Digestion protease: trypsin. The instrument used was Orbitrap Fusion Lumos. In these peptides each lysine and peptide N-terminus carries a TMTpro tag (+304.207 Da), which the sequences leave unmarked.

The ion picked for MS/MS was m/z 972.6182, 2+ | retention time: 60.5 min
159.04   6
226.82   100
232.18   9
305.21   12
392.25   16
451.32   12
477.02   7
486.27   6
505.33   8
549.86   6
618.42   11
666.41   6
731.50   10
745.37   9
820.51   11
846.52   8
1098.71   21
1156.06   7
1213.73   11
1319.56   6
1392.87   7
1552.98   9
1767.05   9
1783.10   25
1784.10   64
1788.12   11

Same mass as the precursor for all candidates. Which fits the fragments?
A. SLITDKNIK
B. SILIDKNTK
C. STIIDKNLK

B, namely SILIDKNTK. The b and y ion matches total 5 for A, 12 for B and 3 for C.

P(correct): 99%
Peak assignments: {"1098.71": "y4", "392.25": "b1", "451.32": "y1", "305.21": "cleaved tag", "618.42": "b3", "1213.73": "y5", "731.50": "b4", "1552.98": "y8", "846.52": "b5", "505.33": "b2", "1392.87": "b7", "666.41": "y3", "549.86": "y4++"}